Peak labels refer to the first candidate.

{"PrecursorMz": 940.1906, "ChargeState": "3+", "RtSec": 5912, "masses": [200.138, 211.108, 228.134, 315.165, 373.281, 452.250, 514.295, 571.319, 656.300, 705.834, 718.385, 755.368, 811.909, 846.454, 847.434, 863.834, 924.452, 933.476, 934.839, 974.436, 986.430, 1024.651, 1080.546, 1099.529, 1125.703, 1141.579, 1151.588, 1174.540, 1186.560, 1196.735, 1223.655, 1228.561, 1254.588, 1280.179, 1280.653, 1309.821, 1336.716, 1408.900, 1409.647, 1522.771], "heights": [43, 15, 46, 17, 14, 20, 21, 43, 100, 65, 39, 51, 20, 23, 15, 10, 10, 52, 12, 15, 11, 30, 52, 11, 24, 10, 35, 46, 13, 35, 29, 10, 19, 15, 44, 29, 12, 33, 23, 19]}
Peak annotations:
* 373.281 = y3 +LIK
* 1024.651 = y9
* 1125.703 = y10 +T
* 1196.735 = y11 +A
* 1309.821 = y12 +I
* 1408.900 = y13 +V
* 974.436 = b8
* 1174.540 = b10 +TV
* 656.300 = b11++ +H
* 705.834 = b12++ +V
* 755.368 = b13++ +V
* 811.909 = b14++ +I
* 847.434 = b15++ +A
* 1223.655 = b22++
* 1280.179 = b23++ +L
* 1336.716 = b24++ +I
First choice: DDIMRLDDTVHVVIATPGRILDLIK
Match confidence: 0.90
Lower-ranked matches: none
Elemental formula: C124H212N34O38S | Calculated mass: 2817.5422 Da | Matched intensity: 47% | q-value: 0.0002

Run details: The sample under study is from Mus musculus. Experimental condition: strain: NRAS-mutated mouse melanoma cells; material: cultured melanoma cells; medium: HAM F-12 with 10% fetal bovine serum; extract: anti-ARAF immunoprecipitation, on-bead tryptic digest. Digestion was done with trypsin. Instrument used: Q Exactive HF-X. Fragmentation used: HCD.